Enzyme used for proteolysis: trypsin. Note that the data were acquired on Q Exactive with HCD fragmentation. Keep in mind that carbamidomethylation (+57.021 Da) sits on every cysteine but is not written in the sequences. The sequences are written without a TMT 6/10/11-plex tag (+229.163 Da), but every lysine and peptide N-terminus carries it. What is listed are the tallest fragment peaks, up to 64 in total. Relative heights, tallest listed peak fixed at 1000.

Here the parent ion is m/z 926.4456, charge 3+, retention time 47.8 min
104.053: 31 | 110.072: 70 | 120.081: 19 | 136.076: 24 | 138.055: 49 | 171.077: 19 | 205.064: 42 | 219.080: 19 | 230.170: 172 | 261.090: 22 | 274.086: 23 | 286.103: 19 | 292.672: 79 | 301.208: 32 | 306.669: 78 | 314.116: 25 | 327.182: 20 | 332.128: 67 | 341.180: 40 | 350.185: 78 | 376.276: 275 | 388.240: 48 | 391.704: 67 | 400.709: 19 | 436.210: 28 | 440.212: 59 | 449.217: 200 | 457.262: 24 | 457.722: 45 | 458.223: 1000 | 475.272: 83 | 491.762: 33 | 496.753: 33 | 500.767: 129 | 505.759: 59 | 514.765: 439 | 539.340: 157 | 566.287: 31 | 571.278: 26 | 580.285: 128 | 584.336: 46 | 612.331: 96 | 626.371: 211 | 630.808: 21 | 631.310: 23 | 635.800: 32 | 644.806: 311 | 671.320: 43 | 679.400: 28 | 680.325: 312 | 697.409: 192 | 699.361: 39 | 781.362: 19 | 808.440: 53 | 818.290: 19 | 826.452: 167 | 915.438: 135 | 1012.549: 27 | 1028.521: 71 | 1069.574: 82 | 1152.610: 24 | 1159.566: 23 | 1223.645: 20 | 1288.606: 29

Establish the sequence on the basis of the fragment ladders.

Since the precursor at m/z 926.4456 has charge 3+, its neutral mass is 2776.315 Da.

y ions in order from the C-terminus, measured from water plus a proton (19.018):
y1 376.276: +357.258 = K(+229.16)
y2 539.340: +163.064 = Y
y3 626.371: +87.031 = S
y4 697.409: +71.038 = A
y5 826.452: +129.043 = E
y? 1012.549: +186.097 = a gap that could be W, or S + V
y? 1069.574: +57.025 = G
From the last y ion to the whole peptide (MH+): 1707.75 = a gap, left open

Starting from a proton (1.007), the b series reads from the N-terminus:
b1 301.208: +300.201 = A with the terminal +229.16
b2 388.240: +87.032 = S
b3 475.272: +87.032 = S
b4 612.331: +137.059 = H
b5 699.361: +87.030 = S
b7 915.438: +216.077 = a gap that could be D + T, or E + S
b8 1028.521: +113.083 = L/I
b9 1159.566: +131.045 = M
b10 1288.606: +129.040 = E

Between the cleavages of b 1288.606 and y 1069.574, by the precursor mass: 420.15 = a gap, left open

Together the steps give ASSHS[216.077]LME[420.15]G[186.097]EASYK, with each open stretch written as its mass. Each L may be isoleucine.

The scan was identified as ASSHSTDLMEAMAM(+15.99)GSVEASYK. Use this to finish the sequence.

216.077 Da is TD, whose residues add up to 216.075.
420.15 Da is AMAM(+15.99), whose residues add up to 420.150.
186.097 Da is SV, whose residues add up to 186.100.
The whole peptide comes to 2776.312 Da, against 2776.315 measured.

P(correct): 90%
Other contenders: ASSHSTDLMEAM(+15.99)AMGSVEASYK (10%)
Matched peaks for the first candidate:
mz,ion
376.28,y1
539.34,y2
626.37,y3
697.41,y4
826.45,y5
1012.55,y7
1069.57,y8
301.21,b1
388.24,b2
475.27,b3
612.33,b4
306.67,b4++
699.36,b5
350.19,b5++
400.71,b6++
915.44,b7
458.22,b7++
1028.52,b8
514.77,b8++
1159.57,b9
580.29,b9++
1288.61,b10
644.81,b10++
680.33,b11++
781.36,b13++
679.40,y4-H2O
808.44,y5-H2O
1152.61,y9-CH4SO
1223.65,y10-CH4SO
457.26,b3-H2O
341.18,b5-H2O++
391.70,b6-H2O++
449.22,b7-H2O++
505.76,b8-H2O++
571.28,b9-H2O++
635.80,b10-H2O++
671.32,b11-H2O++
584.34,a4
205.06,M(+15.99)G internal
219.08,AM(+15.99) internal
261.09,ME internal
314.12,MEA-H2O internal
332.13,MEA internal
104.05,immonium M
110.07,immonium H
136.08,immonium Y
230.17,tag ion